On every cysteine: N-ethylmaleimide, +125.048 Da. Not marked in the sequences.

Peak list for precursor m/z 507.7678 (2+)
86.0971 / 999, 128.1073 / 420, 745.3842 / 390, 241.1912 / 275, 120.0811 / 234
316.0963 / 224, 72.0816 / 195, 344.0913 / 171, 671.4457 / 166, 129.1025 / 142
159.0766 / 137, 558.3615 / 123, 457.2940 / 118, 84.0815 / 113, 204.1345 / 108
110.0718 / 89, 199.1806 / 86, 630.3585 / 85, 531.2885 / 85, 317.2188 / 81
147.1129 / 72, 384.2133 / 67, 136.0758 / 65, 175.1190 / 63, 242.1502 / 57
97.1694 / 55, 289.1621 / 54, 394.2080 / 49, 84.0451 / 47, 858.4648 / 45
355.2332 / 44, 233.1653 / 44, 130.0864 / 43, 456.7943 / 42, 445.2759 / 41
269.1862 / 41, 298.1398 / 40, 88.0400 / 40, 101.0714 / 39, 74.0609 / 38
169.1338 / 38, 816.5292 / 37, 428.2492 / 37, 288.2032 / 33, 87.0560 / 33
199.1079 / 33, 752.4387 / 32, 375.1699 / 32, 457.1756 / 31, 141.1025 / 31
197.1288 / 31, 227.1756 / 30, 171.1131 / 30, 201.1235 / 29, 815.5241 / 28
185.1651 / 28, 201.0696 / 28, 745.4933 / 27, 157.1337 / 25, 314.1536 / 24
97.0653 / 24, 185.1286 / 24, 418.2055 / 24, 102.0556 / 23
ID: DCLLQIGK
Match confidence: almost certain, 99%
Runners-up: -
Formula: C44H75N11O14S
Explained intensity: 42%
Bond coverage: 6 of 7
Neutral mass: 1013.521 Da
Order not fixed by the main ion series: D1-C2
Interpreted peaks:
imm. Q-NH3: 84.0451
imm. K-NH3: 84.0815
imm. L/I: 86.0971
a1: 88.0400
imm. Q: 101.0714
y1-H2O: 129.1025
y1-NH3: 130.0864
y1: 147.1129
y2: 204.1345
a2: 316.0963
y3: 317.2188
b2: 344.0913
int(LLQ): 355.2332
y4-NH3: 428.2492
y4: 445.2759
b3: 457.1756
y5: 558.3615
y6: 671.4457

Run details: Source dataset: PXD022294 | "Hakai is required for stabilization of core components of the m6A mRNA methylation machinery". The sample material stems from Drosophila melanogaster. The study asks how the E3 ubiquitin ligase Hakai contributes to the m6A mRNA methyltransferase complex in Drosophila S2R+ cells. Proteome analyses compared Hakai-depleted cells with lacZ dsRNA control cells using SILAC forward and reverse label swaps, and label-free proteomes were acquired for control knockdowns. The peptides result from digestion with trypsin. Fragmentation was carried out by HCD, with Q Exactive Plus as the instrument.